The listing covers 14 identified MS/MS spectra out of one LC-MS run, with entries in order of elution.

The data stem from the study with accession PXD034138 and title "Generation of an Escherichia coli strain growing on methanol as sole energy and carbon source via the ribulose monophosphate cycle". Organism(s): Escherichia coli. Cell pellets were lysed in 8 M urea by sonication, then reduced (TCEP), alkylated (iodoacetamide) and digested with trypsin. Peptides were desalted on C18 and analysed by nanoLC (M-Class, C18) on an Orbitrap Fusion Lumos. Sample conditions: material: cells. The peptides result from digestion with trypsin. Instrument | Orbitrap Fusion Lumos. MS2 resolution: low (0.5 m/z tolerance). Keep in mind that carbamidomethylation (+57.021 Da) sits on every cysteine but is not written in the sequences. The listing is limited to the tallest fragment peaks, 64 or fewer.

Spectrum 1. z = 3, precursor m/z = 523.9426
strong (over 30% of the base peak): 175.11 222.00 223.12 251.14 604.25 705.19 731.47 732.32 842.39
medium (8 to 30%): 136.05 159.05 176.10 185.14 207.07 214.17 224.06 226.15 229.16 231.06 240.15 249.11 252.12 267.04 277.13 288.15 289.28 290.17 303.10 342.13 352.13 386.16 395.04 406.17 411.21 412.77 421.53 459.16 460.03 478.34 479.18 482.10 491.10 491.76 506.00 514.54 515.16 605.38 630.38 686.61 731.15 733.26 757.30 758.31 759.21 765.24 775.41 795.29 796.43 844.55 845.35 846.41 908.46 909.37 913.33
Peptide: VKDKWAHTSVQDR
Confidence in the match: 95%
Chemical formula: C68H108N22O21
Annotation: 159.05 = immonium W, 175.11 = y1, 290.17 = y2, 604.25 = y5, 605.38 = y5 13C, 705.19 = y6, 842.39 = y7, 913.33 = y8

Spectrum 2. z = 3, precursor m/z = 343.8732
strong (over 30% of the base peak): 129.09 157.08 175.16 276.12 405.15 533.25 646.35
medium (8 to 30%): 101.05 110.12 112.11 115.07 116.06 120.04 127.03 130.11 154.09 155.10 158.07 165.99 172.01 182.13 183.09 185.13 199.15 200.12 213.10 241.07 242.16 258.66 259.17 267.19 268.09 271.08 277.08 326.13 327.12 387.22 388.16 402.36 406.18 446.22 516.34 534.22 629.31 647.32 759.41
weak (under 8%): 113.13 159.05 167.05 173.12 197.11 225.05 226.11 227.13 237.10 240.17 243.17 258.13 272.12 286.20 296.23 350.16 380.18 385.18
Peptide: AQALLKETR
Confidence in the match: 99%
Chemical formula: C44H80N14O14
Annotation: 157.08 = y1-H2O, 175.16 = y1, 200.12 = b2, 240.17 = b5-H2O^2, 267.19 = y4^2, 271.08 = b3, 276.12 = y2, 380.18 = y6^2, 405.15 = y3, 406.18 = y3 13C, 533.25 = y4, 534.22 = y4 13C, 629.31 = y5-NH3, 646.35 = y5, 647.32 = y5 13C, 759.41 = y6

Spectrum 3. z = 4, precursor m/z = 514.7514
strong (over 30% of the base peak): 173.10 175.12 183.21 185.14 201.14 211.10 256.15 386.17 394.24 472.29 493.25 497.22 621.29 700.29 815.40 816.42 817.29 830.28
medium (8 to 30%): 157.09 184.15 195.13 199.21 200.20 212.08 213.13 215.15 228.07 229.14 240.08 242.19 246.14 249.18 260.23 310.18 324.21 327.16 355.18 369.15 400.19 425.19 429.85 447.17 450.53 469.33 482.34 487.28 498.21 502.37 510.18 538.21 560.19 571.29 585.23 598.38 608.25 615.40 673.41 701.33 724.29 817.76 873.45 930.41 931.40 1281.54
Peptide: IPIVGDEHADMEKGTGCVK
Confidence in the match: 90%
Chemical formula: C86H142N24O30S2
Annotation: 183.21 = a2, 211.10 = b2, 246.14 = y2, 324.21 = b3, 598.38 = y11^2, 621.29 = y6, 724.29 = b7

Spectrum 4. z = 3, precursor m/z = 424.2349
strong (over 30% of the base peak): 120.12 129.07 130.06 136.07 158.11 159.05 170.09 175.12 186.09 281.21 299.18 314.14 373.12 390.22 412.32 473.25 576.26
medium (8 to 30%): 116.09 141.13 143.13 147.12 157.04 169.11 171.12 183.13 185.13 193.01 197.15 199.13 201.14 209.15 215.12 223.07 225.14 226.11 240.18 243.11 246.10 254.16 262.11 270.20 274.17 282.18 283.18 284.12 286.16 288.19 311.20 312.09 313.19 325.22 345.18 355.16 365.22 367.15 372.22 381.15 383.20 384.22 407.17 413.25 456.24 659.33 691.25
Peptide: GKLIPADWQSR
Confidence in the match: 99%
Chemical formula: C57H91N17O16
Annotation: 157.04 = y1-H2O, 158.11 = a2, 159.05 = immonium W, 169.11 = b2-NH3, 175.12 = y1, 186.09 = b2, 262.11 = y2, 281.21 = b3-H2O, 299.18 = b3, 372.22 = y3-H2O, 390.22 = y3, 412.32 = b4, 576.26 = y4, 691.25 = y5

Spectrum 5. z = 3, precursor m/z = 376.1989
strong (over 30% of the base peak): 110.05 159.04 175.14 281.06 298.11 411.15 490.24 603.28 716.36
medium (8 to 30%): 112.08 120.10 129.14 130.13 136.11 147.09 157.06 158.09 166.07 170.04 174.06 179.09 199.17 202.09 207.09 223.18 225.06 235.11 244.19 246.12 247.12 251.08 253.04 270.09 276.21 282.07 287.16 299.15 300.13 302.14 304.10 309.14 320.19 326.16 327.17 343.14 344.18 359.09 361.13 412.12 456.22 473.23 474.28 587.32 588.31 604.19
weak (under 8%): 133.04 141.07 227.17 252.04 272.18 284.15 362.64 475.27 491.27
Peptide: LCHIIWRE
Confidence in the match: 98%
Chemical formula: C51H79N15O12S
Annotation: 110.05 = immonium H, 159.04 = immonium W, 302.14 = y4^2, 304.10 = y2, 411.15 = b3, 473.23 = y3-NH3, 490.24 = y3, 491.27 = y3 13C, 603.28 = y4, 604.19 = y4 13C, 716.36 = y5

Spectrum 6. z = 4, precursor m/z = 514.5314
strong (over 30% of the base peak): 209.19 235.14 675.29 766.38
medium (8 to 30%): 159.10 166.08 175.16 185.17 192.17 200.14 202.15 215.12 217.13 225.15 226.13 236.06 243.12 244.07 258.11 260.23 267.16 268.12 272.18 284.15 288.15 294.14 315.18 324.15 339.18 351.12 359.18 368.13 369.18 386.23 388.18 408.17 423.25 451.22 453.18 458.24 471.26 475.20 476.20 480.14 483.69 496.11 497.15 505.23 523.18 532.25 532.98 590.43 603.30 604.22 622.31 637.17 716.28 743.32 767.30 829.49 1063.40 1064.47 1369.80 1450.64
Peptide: AHELWLNKPHILQHYR
Confidence in the match: 99%
Chemical formula: C96H143N29O22
Annotation: 159.10 = immonium W, 175.16 = y1, 209.19 = b2, 226.13 = b4^2, 423.25 = a4, 451.22 = b4, 458.24 = y3-NH3, 475.20 = y3, 532.25 = y8^2, 603.30 = y4, 604.22 = y4 13C, 716.28 = y5, 829.49 = y6

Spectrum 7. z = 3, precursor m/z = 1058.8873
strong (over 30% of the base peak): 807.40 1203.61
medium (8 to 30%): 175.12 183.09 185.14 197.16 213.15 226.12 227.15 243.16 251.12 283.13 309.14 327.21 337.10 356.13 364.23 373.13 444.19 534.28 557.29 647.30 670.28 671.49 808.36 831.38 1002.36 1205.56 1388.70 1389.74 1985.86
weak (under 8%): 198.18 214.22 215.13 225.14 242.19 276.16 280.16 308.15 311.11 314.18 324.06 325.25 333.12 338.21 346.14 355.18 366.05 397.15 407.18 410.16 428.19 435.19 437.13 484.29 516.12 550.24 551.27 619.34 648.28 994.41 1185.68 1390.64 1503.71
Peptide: KILEVSGCDPQTTELDGKPLADHLLAPTR
Confidence in the match: 99%
Chemical formula: C137H228N38O46S
Annotation: 175.12 = y1, 225.14 = b2-NH3, 242.19 = b2, 243.16 = b4^2, 276.16 = y2, 283.13 = b5-H2O^2, 327.21 = a3, 337.10 = b3-H2O, 355.18 = b3, 356.13 = y3-NH3, 364.23 = b7^2, 373.13 = y3, 444.19 = y4, 484.29 = b4, 550.24 = b10^2, 557.29 = y5, 670.28 = y6 or b6, 807.40 = y7, 808.36 = y7 13C, 1002.36 = b9, 1185.68 = y11-H2O, 1203.61 = y11, 1388.70 = y13, 1389.74 = y13 13C, 1503.71 = y14

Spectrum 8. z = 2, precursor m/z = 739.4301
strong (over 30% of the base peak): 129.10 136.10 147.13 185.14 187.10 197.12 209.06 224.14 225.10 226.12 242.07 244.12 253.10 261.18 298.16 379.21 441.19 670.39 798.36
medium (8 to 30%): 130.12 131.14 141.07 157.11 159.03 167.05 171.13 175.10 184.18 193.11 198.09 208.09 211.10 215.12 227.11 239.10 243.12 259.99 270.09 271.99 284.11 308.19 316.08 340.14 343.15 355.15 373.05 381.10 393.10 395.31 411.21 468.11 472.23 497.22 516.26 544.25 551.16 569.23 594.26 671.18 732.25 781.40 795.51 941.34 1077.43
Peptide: SPLIPGDPIVWRK
Confidence in the match: 90%
Chemical formula: C70H112N18O17
Annotation: 129.10 = y1-H2O, 147.13 = y1, 157.11 = a2, 159.03 = immonium W, 167.05 = b2-H2O, 185.14 = b2, 270.09 = a3, 298.16 = b3, 393.10 = b4-H2O, 411.21 = b4, 472.23 = y3-NH3, 781.40 = y6-NH3, 798.36 = y6

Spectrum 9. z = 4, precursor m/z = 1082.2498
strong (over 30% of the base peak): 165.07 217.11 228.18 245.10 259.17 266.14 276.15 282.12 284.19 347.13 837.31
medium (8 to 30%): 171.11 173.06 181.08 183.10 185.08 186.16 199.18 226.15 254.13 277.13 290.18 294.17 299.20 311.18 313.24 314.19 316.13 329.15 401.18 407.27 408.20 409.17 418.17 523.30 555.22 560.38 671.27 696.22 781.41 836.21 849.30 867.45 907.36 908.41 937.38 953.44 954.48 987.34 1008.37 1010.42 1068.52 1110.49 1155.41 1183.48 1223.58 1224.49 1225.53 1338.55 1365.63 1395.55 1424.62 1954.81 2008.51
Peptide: FQAAM[Oxidation]LAADDDRHITTEIANATPFYYAEDDHQQYLHK
Confidence in the match: 90%
Chemical formula: C191H277N51O63S
Annotation: 199.18 = y3^2, 259.17 = b2-NH3, 266.14 = y2-H2O, 276.15 = b2, 284.19 = y2, 329.15 = b3-H2O, 347.13 = b3, 401.18 = b4-NH3, 418.17 = b4, 560.38 = y4, 671.27 = y5-NH3, 837.31 = b15^2, 907.36 = a9, 953.44 = y7, 954.48 = y7 13C, 1008.37 = b18^2, 1068.52 = y8, 1183.48 = y9, 1365.63 = y11-H2O, 1954.81 = y33^2

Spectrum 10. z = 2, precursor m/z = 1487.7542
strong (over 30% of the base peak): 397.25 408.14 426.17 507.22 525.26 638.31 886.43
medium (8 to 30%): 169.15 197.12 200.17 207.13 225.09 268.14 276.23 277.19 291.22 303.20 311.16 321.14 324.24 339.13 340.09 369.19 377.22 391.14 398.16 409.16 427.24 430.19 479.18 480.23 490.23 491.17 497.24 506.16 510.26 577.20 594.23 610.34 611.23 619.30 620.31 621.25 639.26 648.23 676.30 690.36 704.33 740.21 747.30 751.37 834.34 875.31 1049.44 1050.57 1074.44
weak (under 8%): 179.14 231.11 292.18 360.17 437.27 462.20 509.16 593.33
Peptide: NSHSVIITPGYGMAVAQAQYPVAEITEK
Confidence in the match: 90%
Chemical formula: C132H208N34O42S
Annotation: 276.23 = y2, 311.16 = a3, 321.14 = b3-H2O, 339.13 = b3, 360.17 = y3-NH3, 377.22 = y3, 408.14 = b4-H2O, 426.17 = b4, 427.24 = b4 13C, 490.23 = y4, 491.17 = y4 13C, 497.24 = a5, 507.22 = b5-H2O, 525.26 = b5, 610.34 = a6, 619.30 = y5, 620.31 = b6-H2O, 638.31 = b6, 639.26 = b6 13C, 690.36 = y6, 751.37 = b7, 886.43 = y8, 1049.44 = y9

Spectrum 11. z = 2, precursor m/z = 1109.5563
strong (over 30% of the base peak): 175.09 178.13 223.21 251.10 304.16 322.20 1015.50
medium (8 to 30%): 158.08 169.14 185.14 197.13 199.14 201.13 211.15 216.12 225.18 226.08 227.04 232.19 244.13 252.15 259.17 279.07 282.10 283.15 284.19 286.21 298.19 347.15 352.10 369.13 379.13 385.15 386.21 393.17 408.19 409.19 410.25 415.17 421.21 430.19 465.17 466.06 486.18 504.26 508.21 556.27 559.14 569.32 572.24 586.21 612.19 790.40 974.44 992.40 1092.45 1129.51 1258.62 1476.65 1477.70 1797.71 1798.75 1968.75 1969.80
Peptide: HLAVSSFSMENPQGFGLLQR
Confidence in the match: 99%
Chemical formula: C98H152N28O29S
Annotation: 158.08 = y1-NH3, 175.09 = y1, 223.21 = a2, 251.10 = b2, 304.16 = b3-H2O, 322.20 = b3, 393.17 = a4, 421.21 = b4, 508.21 = b5, 569.32 = y5-NH3, 586.21 = y5, 790.40 = y7, 1015.50 = y9, 1129.51 = y10, 1258.62 = y11, 1476.65 = y13, 1477.70 = y13 13C, 1797.71 = y16, 1798.75 = y16 13C

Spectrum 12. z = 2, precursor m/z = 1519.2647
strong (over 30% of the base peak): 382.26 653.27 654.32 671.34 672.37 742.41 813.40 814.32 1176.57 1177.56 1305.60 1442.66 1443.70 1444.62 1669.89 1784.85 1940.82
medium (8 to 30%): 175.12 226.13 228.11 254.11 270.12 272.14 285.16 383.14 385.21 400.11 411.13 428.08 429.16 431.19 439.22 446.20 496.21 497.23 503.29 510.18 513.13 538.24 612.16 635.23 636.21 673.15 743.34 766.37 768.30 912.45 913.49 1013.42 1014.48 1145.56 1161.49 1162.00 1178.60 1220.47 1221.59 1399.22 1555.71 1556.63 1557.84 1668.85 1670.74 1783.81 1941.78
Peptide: ASINTDDPGVQGVDIIHEYTVAAPAAGLSR
Confidence in the match: 98%
Chemical formula: C131H209N37O46
Annotation: 175.12 = y1, 254.11 = b3-H2O, 272.14 = b3, 503.29 = y5, 653.27 = y7-H2O, 654.32 = y7-NH3, 671.34 = y7, 672.37 = y7 13C, 742.41 = y8, 743.34 = y8 13C, 813.40 = y9, 912.45 = y10, 1013.42 = y11, 1176.57 = y12, 1177.56 = y12 13C, 1305.60 = y13, 1442.66 = y14, 1555.71 = y15, 1556.63 = y15 13C, 1668.85 = y16, 1783.81 = y17

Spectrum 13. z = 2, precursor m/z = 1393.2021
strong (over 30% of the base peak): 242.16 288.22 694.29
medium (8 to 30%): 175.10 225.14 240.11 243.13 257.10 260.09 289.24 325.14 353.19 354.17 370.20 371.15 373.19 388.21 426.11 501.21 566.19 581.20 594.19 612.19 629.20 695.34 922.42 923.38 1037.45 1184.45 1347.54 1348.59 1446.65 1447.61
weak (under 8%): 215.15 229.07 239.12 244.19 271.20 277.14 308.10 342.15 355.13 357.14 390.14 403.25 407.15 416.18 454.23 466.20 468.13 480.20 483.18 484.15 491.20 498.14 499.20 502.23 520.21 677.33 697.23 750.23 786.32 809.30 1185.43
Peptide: LQMQQLQQNNIVYFDLDKYDIR
Confidence in the match: 99%
Chemical formula: C124H193N33O38S
Annotation: 175.10 = y1, 225.14 = b2-NH3, 242.16 = b2, 271.20 = y2-NH3, 288.22 = y2, 373.19 = b3, 403.25 = y3, 483.18 = b4-H2O, 484.15 = b4-NH3, 501.21 = b4, 566.19 = y4, 612.19 = b5-NH3, 629.20 = b5, 677.33 = y5-NH3, 694.29 = y5, 695.34 = y5 13C, 809.30 = y6, 922.42 = y7, 923.38 = y7 13C, 1037.45 = y8, 1184.45 = y9, 1185.43 = y9 13C, 1347.54 = y10, 1348.59 = y10 13C, 1446.65 = y11, 1447.61 = y11 13C

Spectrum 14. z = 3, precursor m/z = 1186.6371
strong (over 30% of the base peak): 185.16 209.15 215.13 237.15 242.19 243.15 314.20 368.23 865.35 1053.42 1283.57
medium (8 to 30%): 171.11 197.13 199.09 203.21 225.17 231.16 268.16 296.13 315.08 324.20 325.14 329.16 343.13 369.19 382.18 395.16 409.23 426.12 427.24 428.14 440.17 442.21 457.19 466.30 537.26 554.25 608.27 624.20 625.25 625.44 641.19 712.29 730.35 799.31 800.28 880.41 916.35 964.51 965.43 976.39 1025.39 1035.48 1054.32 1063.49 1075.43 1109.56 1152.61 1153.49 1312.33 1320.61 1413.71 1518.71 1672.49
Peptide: ELALQSGLAHKGDVVVMVSGALVPSGTTNTASVHVL
Confidence in the match: 90%
Chemical formula: C155H261N43O50S
Annotation: 215.13 = a2, 225.17 = b2-H2O, 231.16 = y2, 243.15 = b2, 296.13 = b3-H2O, 314.20 = b3, 368.23 = y3, 409.23 = b4-H2O, 442.21 = b9^2, 537.26 = b5-H2O, 554.25 = y5, 1283.57 = y13, 1320.61 = b13, 1518.71 = b15